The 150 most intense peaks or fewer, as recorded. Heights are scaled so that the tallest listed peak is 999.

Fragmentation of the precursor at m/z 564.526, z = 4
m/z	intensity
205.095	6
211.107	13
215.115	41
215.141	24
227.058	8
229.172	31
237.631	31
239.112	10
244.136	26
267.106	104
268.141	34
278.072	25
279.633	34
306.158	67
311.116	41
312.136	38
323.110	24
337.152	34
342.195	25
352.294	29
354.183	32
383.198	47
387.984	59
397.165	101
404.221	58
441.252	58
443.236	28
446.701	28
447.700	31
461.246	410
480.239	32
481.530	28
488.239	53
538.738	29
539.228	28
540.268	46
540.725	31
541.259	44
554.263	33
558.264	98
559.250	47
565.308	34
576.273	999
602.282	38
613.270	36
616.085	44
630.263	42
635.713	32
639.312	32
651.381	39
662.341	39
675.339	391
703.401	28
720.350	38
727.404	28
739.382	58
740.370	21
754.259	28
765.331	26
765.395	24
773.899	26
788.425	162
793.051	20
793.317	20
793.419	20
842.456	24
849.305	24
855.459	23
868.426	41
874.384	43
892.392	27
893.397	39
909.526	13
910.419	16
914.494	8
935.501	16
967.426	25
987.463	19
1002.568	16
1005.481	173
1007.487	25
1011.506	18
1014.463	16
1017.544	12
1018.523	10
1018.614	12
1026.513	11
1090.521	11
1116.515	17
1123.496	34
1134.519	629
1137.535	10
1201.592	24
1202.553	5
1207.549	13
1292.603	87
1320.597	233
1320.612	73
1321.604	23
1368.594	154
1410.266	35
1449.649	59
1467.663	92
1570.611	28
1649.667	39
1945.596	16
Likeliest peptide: EHPEHYVLEWFLVDGTGAR 99%
Mods: none
Calculated mass: 2254.0807 Da
Share of listed intensity explained: 62%
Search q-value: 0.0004
Taxon: Mus musculus
Annotation: a2 at 239.112, b2 at 267.106, y6-H2O++ at 279.633, b6++ at 397.165, y4 at 404.221, y5-H2O at 443.236, b7++ at 446.701, y5 at 461.246, y6-H2O at 558.264, y6-NH3 at 559.250, y6 at 576.273, b5 at 630.263, y7 at 675.339, a6 at 765.331, y8 at 788.425, b6 at 793.317, b7-H2O at 874.384, b7 at 892.392, y9 at 935.501, b8-H2O at 987.463, b8 at 1005.481, b9-H2O at 1116.515, b9 at 1134.519, a10 at 1292.603, b10 at 1320.597, b10 M+1 at 1321.604, b11-H2O at 1449.649, b11 at 1467.663

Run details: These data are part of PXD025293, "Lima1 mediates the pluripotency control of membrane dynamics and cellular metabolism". The analysed material came from Mus musculus. The sample: treatment: proximity-dependent biotinylation of Lima1 interactors; extract: anti-biotin antibody enrichment of biotinylated peptides. The protease used was trypsin. Instrument of acquisition: timsTOF Pro. Fragments with a clear isotope pattern were recalculated as singly charged ions.